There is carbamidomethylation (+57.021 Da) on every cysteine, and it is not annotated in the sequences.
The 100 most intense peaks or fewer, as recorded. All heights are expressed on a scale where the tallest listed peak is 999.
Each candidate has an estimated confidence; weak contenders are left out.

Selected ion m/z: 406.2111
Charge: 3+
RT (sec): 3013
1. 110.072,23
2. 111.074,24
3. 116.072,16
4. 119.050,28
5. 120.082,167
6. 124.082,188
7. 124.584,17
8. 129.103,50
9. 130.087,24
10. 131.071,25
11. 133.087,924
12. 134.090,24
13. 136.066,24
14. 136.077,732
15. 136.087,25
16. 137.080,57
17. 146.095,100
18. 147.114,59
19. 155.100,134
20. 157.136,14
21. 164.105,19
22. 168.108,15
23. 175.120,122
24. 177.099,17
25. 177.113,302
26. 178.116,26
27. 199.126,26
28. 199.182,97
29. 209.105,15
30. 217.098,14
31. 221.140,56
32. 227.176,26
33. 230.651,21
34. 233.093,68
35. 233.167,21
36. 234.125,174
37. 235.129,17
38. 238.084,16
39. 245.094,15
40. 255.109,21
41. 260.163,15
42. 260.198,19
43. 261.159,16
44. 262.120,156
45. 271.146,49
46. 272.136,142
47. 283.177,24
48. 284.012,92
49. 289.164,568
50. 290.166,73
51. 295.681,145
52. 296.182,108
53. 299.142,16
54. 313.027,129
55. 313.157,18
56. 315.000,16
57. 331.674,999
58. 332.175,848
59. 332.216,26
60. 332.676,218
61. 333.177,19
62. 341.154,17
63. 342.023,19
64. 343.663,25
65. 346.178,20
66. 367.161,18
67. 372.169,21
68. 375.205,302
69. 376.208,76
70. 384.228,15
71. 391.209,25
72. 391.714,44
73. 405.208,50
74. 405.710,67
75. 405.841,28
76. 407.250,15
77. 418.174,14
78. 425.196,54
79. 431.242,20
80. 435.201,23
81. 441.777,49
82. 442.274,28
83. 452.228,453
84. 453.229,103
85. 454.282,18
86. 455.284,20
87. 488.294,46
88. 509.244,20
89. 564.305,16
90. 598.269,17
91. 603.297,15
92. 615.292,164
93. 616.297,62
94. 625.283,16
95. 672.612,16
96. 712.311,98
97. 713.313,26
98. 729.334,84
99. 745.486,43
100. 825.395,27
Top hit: NFLINYYNR
Confidence: high
Calculated monoisotopic mass: 1215.6037 Da; Precursor mass error: +6.4 ppm; Explained intensity: 40%; Bond coverage: 7 of 8; Neutral mass: 1215.611 Da
Fragment annotation:
Y immonium 136.077
y2 289.164
y3 452.228
b3 375.205
a2 234.125
F immonium 120.082
y4 615.292
b2 262.120
y2-NH3 272.136
y1 175.120
y3 isotope 453.229
y5-NH3 712.311
int LI-CO 199.182
y5 729.334
b3 isotope 376.208
y2 isotope 290.166
y4 isotope 616.297
Y immonium isotope 137.080
b4 488.294
y6-NH3 825.395
y5-NH3 isotope 713.313
int LI 227.176
y3-NH3 435.201
int FL-CO 233.167
a2 isotope 235.129
y4-NH3 598.269
int FL 261.159
b2-NH3 245.094

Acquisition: Biological source: Homo sapiens. Digest: trypsin. Precursors were fragmented using HCD.